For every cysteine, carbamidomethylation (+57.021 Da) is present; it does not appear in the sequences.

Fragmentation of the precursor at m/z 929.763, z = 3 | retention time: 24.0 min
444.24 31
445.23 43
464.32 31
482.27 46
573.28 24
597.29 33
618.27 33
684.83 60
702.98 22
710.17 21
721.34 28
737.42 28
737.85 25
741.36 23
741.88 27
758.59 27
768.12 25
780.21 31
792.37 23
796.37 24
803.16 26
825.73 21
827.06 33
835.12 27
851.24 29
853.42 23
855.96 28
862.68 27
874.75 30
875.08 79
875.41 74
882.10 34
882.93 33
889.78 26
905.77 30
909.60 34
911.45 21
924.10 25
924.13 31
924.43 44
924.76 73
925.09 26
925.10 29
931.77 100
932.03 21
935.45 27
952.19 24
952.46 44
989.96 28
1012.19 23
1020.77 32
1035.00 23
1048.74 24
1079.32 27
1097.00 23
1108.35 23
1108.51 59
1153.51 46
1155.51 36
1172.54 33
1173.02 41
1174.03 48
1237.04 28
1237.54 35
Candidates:
* SNIEEFAEGSKINASKNQQDDGKMF - probable, 90%
PTMs: none
Monoisotopic mass: 2786.2817 Da
Share of listed intensity explained: 28%
Backbone bonds with an ion: 9 of 24
Source protein: Heterogeneous nuclear ribonucleoprotein D-like (HNRNPDL, O14979)
Location: 127-151
Species: Homo sapiens
Peak labels: [(875.08, "b24(3+)"), (684.83, "y12(2+)"), (1108.51, "y20(2+)"), (482.27, "y4"), (1153.51, "b21(2+)"), (1172.54, "y21(2+)"), (597.29, "y5"), (464.32, "y4-18"), (444.24, "b4"), (924.13, "p-18(3+)"), (905.77, "y16(2+)"), (1237.04, "y22(2+) or b23-18(2+)"), (862.68, "y15(2+)"), (741.88, "y13(2+)"), (573.28, "b5"), (853.42, "b16(2+) or y15-18(2+)")]

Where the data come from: Sampled organism(s): Homo sapiens. Sample conditions: material: neural retina; clinical group: healthy (no visual impairment). Protease: chymotrypsin. Instrument = timsTOF Pro 2. Fragment m/z values are accurate only to about 0.5.